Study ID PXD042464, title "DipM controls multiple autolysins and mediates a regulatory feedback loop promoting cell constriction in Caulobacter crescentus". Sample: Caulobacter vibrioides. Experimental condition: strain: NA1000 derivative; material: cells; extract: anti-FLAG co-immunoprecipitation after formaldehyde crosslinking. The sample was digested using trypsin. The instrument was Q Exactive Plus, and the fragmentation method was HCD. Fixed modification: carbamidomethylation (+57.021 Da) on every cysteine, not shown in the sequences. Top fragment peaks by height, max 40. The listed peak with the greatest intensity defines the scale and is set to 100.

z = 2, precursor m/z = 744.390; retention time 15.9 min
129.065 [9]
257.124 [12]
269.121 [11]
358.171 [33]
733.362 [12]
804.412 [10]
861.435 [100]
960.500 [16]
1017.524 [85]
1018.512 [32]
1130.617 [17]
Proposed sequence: AGQTLGVGAGQMNRK
ID confidence: 99%
PTMs: none | Molecular formula: C60H106N22O20S | Calculated monoisotopic mass: 1486.7674 Da | Intensity explained: 79% | Organism: Caulobacter vibrioides | Neutral mass: 1486.765 Da
Marked peaks: 129.065: b2 | 257.124: b3 | 358.171: b4 | 804.412: y7 | 861.435: y8 | 960.500: y9 | 1017.524: y10